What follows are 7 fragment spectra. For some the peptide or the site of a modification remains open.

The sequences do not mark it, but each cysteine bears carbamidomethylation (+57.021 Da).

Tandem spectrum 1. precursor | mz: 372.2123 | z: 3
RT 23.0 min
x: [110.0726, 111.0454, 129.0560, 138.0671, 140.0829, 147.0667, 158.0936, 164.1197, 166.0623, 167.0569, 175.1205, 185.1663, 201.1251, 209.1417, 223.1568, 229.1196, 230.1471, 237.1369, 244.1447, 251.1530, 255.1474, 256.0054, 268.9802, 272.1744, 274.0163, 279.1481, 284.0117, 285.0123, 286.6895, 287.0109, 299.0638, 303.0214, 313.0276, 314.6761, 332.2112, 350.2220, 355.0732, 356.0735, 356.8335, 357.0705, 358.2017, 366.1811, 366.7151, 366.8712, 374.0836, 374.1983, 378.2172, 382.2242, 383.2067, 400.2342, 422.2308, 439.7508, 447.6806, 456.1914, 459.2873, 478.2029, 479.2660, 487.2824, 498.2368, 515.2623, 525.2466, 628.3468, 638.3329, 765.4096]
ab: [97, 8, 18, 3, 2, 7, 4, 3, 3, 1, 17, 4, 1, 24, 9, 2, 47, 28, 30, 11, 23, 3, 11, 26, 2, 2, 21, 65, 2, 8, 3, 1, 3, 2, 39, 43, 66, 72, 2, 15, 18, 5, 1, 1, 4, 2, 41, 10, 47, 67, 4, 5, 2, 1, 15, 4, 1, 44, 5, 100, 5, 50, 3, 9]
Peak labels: y1 +R 175.1205, y2 +P 272.1744, y3 +Q 400.2342, y4 +D 515.2623, y5 +I 628.3468, y5 2+ 314.6761, y6 +H 765.4096, y6 2+ 383.2067, y7 2+ +I 439.7508, b2 +HV 237.1369, b3 +I 350.2220, b4 +H 487.2824, b4 2+ 244.1447, b6 2+ +ID 358.2017, b7 2+ +Q 422.2308, y1-NH3 158.0936, y2-NH3 255.1474, y3-H2O 382.2242, y4-NH3 498.2368, y6-H2O 2+ 374.1983, b3-H2O 332.2112, a2 209.1417, a4 459.2873, internal-ID-CO 201.1251, internal-IH-CO 223.1568, internal-ID 229.1196, internal-IH 251.1530, internal-HID 366.1811, internal-IHID 479.2660, Imm-H 110.0726
Best match: HVIHIDQPR [secure]
Matched intensity: 63% | Protein's organism: Homo sapiens

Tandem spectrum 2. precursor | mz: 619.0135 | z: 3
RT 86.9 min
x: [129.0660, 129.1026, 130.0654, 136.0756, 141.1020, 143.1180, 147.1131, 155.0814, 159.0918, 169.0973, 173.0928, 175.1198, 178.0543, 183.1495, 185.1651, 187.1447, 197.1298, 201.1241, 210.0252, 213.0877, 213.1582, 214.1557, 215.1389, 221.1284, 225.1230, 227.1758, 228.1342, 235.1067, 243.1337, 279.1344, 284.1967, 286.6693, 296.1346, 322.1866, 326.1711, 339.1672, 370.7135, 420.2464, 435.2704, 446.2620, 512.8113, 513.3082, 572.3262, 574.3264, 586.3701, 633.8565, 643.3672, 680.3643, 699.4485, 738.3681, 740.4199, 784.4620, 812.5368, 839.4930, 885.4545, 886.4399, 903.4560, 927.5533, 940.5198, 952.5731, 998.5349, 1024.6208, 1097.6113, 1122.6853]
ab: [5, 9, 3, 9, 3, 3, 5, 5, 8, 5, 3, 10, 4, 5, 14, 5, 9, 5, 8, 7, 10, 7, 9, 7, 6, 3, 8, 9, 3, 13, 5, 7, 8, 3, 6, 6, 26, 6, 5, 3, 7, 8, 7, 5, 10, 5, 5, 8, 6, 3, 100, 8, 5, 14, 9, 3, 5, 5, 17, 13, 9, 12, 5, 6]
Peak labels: y1 +R 175.1198, y2 +F 322.1866, y3 +I 435.2704, y4 +H 572.3262, y4 2+ 286.6693, y5 +A 643.3672, y6 +P 740.4199, y6 2+ 370.7135, y7 +V 839.4930, y7 2+ 420.2464, y8 +L 952.5731, y10 +GL 1122.6853, b2 +Q[Deamidated]L 243.1337, b8 903.4560, b2-H2O 225.1230, b3-H2O 339.1672, b8-H2O 885.4545, b8-NH3 886.4399, b9-H2O 998.5349, b10-H2O 1097.6113, a2 215.1389, internal-PA-CO 141.1020, internal-PA 169.0973, internal-LV-CO 185.1651, internal-VP 197.1298, internal-LV 213.1582, internal-LL 227.1758, internal-LN 228.1342, internal-GLL 284.1967
Best match: Q[Deamidated]LNFQTGLLVPAHIFR [uncertain]; or QLN[Deamidated]FQTGLLVPAHIFR [outside chance]; or QLNFQ[Deamidated]TGLLVPAHIFR [outside chance]
Positional isomers that this scan does not fully resolve.
Protein's organism: Homo sapiens

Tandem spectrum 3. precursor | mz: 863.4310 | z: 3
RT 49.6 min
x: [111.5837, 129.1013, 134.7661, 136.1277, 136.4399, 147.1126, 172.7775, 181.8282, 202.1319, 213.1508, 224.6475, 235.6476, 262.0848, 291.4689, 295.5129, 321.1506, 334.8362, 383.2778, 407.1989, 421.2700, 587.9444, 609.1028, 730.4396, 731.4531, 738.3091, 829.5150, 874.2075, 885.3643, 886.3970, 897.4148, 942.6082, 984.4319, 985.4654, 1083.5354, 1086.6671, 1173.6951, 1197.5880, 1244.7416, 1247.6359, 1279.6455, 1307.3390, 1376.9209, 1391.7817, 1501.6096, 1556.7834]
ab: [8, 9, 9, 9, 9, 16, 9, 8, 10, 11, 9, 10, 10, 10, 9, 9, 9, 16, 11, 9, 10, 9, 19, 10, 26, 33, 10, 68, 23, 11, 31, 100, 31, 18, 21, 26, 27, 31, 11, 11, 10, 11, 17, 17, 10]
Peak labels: y1 +K 147.1126, y3 +EM 407.1989, y6 +SED 738.3091, y7 +F 885.3643, y8 +V 984.4319, b3 +LLR 383.2778, y1-H2O 129.1013
Best match: LLRPSYVLSGSAM[Oxidation]NVVFSEDEMK [probable]
Matched intensity: 31% | Protein's organism: Homo sapiens

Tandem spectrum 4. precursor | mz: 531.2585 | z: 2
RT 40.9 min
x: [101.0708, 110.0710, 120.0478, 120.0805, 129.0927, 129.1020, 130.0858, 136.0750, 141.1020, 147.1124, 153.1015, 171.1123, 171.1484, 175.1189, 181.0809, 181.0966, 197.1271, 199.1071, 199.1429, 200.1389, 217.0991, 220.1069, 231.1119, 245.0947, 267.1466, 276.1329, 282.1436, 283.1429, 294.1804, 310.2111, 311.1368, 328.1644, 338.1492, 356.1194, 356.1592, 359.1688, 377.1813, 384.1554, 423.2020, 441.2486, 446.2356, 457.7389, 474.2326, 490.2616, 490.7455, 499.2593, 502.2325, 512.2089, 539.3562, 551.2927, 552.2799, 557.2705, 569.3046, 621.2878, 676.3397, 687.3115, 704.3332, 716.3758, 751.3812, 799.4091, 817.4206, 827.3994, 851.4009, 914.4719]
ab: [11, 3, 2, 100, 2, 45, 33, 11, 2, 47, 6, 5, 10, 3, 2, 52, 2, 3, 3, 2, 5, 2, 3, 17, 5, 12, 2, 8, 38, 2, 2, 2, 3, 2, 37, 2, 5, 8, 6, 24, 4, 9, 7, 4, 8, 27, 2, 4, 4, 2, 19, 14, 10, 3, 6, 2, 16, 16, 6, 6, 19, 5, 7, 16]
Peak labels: y1 +K 147.1124, y2 +F 294.1804, y3 +F 441.2486, y4 +Q 569.3046, y5 +F 716.3758, y6 +T 817.4206, y7 +P 914.4719, y7 2+ 457.7389, b2 +M[Oxidation]P 245.0947, y1-H2O 129.1020, y1-NH3 130.0858, y4-H2O 551.2927, y4-NH3 552.2799, y6-H2O 799.4091, b2-CH4SO 181.0966, b3-CH4SO 282.1436, b5-CH4SO 557.2705, b6-CH4SO 704.3332, b7-CH4SO 851.4009, a1 120.0478, a2 217.0991, p-CH4SO 2+ 499.2593, internal-PT-CO 171.1123, internal-PT 199.1071, internal-FQ 276.1329, internal-TFQ-H2O 359.1688, internal-TFQ 377.1813, internal-FQF 423.2020, internal-PTFQ 474.2326, Imm-Q 101.0708, Imm-F 120.0805
Best match: M[Oxidation]PTFQFFK [secure]
Matched intensity: 78% | Protein's organism: Homo sapiens

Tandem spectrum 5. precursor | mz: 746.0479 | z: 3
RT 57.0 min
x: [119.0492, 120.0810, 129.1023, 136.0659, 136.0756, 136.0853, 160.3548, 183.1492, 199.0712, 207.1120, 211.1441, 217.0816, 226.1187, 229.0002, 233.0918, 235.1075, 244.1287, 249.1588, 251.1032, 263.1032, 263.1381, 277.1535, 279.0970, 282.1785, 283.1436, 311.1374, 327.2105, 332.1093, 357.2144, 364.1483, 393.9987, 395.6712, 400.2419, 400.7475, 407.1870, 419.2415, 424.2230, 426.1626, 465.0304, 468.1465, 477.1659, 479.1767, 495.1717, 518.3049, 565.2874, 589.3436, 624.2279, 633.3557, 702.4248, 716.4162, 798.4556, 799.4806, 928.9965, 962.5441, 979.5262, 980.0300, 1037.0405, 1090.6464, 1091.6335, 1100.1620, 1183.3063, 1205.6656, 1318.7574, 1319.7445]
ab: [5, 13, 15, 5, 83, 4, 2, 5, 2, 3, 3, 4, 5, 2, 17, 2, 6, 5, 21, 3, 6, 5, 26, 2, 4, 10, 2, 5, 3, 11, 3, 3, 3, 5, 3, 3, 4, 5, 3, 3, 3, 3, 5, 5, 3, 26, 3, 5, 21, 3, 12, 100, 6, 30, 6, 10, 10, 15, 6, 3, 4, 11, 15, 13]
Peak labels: y2 +PF 263.1381, y3 +R 419.2415, y4 +V 518.3049, y5 +A 589.3436, y6 +L 702.4248, y7 +P 799.4806, y7 2+ 400.2419, y8 +Y 962.5441, y9 +K 1090.6464, y10 +D 1205.6656, y11 +L 1318.7574, y12 2+ +I 716.4162, y15 2+ +DFY 928.9965, y16 2+ +T 979.5262, y17 2+ +D 1037.0405, b2 +YD 279.0970, b4 +TD 495.1717, b4-H2O 477.1659, b5-H2O 624.2279, a2 251.1032, internal-PL-CO 183.1492, internal-DT-H2O 199.0712, internal-PL 211.1441, internal-DT 217.0816, internal-DF-CO 235.1075, internal-DK 244.1287, internal-YI-CO 249.1588, internal-DF 263.1032, internal-YI 277.1535, internal-PLA 282.1785, internal-FY-CO 283.1436, internal-FY 311.1374, internal-AVR 327.2105, internal-DTD 332.1093, internal-LDK 357.2144, internal-TDF 364.1483, internal-FYI 424.2230, internal-DFY 426.1626, internal-DTDF 479.1767, Imm-F 120.0810, Imm-Y 136.0756, y16 2+ isotope 980.0300
Best match: YDTDFYILDKYPLAVRPF [secure]
Matched intensity: 81% | Protein's organism: Homo sapiens

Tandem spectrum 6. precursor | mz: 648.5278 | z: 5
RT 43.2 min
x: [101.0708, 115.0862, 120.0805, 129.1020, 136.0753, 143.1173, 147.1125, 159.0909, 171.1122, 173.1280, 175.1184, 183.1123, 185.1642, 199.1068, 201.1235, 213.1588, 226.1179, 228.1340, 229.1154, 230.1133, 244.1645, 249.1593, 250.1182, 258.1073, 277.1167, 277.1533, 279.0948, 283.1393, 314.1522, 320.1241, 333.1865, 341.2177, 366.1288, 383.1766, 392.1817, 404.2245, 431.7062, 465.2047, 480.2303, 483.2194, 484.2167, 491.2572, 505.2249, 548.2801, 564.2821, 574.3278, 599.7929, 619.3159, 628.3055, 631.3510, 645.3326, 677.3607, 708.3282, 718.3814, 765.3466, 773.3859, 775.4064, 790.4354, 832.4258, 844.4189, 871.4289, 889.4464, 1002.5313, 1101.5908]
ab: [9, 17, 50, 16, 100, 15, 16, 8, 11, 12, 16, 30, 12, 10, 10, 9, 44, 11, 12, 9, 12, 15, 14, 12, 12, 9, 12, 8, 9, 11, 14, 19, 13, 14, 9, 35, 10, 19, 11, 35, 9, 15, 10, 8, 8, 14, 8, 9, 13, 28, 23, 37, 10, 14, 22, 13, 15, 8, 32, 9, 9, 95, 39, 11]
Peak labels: y1 +R 175.1184, y3 +SA 333.1865, y4 +A 404.2245, y6 +GL 574.3278, y7 +G 631.3510, y8 +S 718.3814, y9 +G 775.4064, y10 +G 832.4258, y11 +G 889.4464, y12 +I 1002.5313, y13 +V 1101.5908, b2 +QE 258.1073, b4 +PQ 483.2194, b6 +PQ 708.3282, b7 +G 765.3466, y11-H2O 871.4289, b4-H2O 465.2047, a1 101.0708, a2 230.1133, internal-AV-CO 143.1173, internal-AV 171.1122, internal-LV-CO 185.1642, internal-LV 213.1588, internal-PQ 226.1179, internal-GAV 228.1340, internal-YL-CO 249.1593, internal-YL 277.1533, internal-YD 279.0948, internal-PQG 283.1393, internal-SYD 366.1288, internal-DYL 392.1817, internal-PPPAAG 491.2572, Imm-Y 136.0753
Best match: QEPQPQGPPPAAGAVASYDYLVIGGGSGGLASAR [probable]
Matched intensity: 62% | Protein's organism: Homo sapiens

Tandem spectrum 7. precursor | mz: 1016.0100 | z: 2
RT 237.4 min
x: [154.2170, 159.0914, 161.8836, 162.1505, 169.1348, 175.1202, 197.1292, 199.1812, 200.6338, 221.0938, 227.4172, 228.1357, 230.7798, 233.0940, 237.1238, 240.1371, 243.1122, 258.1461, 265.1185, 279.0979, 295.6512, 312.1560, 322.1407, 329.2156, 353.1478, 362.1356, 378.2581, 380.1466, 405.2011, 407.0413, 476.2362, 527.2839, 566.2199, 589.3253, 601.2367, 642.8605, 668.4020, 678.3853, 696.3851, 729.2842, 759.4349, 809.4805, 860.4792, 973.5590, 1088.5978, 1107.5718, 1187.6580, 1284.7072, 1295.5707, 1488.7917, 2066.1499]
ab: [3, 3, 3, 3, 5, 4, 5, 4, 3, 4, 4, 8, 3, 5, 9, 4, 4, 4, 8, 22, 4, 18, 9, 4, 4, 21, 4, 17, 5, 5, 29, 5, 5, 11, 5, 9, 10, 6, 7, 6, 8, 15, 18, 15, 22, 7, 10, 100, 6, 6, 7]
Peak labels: y3 +EEK 405.2011, y4 +A 476.2362, y5 +I 589.3253, y7 +GL 759.4349, y8 +T 860.4792, y9 +L 973.5590, y10 +D 1088.5978, y11 +V 1187.6580, y12 +P 1284.7072, y12 2+ 642.8605, y14 +GF 1488.7917, b2 +YD 279.0979, b3 +T 380.1466, y2-H2O 258.1461, b3-H2O 362.1356, b6-H2O 729.2842, internal-PV-CO 169.1348, internal-PV 197.1292, internal-YG 221.0938, internal-TY-CO 237.1238, internal-TY 265.1185, internal-PVD 312.1560, internal-TYG 322.1407
Best match: YDTYGFPVDLTGLIAEEK [secure]
Matched intensity: 72% | Protein's organism: Homo sapiens

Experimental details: Species of origin: Homo sapiens. Fragmentation by HCD.